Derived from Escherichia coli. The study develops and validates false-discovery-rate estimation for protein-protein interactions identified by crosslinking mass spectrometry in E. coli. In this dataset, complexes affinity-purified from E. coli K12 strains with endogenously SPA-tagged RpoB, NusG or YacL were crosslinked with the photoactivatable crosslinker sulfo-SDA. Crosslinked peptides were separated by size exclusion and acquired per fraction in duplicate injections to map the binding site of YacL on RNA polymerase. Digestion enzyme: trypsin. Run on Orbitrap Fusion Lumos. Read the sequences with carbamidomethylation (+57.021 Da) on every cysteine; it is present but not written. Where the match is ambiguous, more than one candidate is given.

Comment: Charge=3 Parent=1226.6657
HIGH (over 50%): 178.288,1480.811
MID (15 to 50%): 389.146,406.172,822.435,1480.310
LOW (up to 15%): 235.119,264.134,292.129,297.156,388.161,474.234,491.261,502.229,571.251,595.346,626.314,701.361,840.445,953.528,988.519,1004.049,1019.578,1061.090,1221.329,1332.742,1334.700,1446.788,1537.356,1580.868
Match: QYNISLPAQSLETLIPHVQVIANEPDLVSFLTK
Posterior probability: 0.60
Neutral mass: 3676.975 Da
Peak annotations:
264.134: a2
292.129: b2
297.156: int(PAQ)
388.161: b3-18
389.146: b3-17
406.172: b3
502.229: b4-17
595.346: y5
626.314: int(PAQSLE)
701.361: b6-18
1004.049: y18^2
1019.578: y9
1446.788: y13
1480.310: y27^2